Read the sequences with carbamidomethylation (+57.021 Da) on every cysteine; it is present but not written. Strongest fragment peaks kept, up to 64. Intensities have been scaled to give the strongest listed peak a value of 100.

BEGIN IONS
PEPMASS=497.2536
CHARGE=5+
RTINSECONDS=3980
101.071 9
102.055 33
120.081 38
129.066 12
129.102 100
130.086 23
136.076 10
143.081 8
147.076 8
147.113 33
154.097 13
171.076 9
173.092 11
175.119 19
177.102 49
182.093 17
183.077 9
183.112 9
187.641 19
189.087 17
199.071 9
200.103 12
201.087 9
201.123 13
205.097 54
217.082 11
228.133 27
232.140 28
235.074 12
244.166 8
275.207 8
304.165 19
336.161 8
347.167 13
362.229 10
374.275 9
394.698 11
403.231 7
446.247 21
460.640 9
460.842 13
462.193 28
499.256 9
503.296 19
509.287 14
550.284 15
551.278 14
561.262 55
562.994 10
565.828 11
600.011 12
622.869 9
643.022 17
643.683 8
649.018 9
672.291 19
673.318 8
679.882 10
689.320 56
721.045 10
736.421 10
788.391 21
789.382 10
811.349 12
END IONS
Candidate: M(ox)SSSEEESKIDLLDRKEDVKK
Est. probability: 0.99
Backbone bonds with an ion: 11 of 20
Source protein: Tyrosine--tRNA ligase, cytoplasmic (YARS1, P54577)
Protein positions: 223-243
Measured neutral mass: 2481.232 Da
Residues whose order the peaks leave open: M1-S2, S4-E5, S8-K9, D11-L12, D14-D18
Fragment ions: y1-H2O 129.102, immonium E 102.055, y1 147.113, y1-NH3 130.086, y3²⁺ 187.641, y8²⁺ 509.287, b2 235.074, y9²⁺ 565.828, y14³⁺ 562.994, y18³⁺ 721.045, y12²⁺ 736.421, y11²⁺ 679.882, y16³⁺ 649.018, b2-CH4SO 171.076, y3 374.275, y2 275.207
Another precursor seems to contribute: GFVQVDDGR (2+), giving y1 175.119, b2 205.097, y2 232.140, b3 304.165, y3 347.167, y4 462.193, y5 561.262, y6 689.320, y7 788.391

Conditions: Sample from Homo sapiens. The sample: strain: primary erythroid progenitor (CFU-E) cells; material: whole cell lysate; clinical group: healthy donor; treatment: unstimulated, growth factor deprived; method: label-free LC-MS/MS, Q Exactive. Protease for the digest: trypsin. The method of fragmentation was HCD.